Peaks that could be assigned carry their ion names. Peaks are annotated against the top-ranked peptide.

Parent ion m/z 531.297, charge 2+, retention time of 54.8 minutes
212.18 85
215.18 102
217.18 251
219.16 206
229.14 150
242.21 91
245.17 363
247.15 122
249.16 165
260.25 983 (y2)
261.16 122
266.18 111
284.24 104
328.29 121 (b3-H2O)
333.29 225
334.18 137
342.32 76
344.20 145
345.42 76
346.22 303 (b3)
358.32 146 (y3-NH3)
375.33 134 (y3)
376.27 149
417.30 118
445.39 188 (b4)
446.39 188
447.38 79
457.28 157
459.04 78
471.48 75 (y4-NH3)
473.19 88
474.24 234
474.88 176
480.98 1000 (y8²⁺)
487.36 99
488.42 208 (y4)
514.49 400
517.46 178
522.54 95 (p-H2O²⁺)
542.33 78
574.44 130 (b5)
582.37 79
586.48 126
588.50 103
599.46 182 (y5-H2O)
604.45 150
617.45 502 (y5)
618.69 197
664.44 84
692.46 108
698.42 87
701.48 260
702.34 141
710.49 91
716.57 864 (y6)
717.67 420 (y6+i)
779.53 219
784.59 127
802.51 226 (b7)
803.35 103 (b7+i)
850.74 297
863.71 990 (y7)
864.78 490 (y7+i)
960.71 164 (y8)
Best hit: TPFVELDIK
Estimated probability: 0.99
Could also be: -
Elemental formula: C50H80N10O15
Calculated monoisotopic mass: 1060.5805 Da
Explained intensity: 53%
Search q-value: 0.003
Protein: Cytosolic isocitrate dehydrogenase [NADP] (CICDH, Q9SRZ6)
Organism: Arabidopsis thaliana
Measured neutral mass: 1060.579 Da
Residues whose order the peaks leave open: I8-K9

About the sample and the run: Sample organism: Arabidopsis thaliana. Recorded for this sample: genotype: DCS4 overexpression (Flag tag); treatment: immunoprecipitation bait DCS4 (Flag tag). Cleaved with trypsin. Run on Orbitrap Fusion, fragmented with HCD. Fragment masses are of low resolution, good to about 0.5 m/z.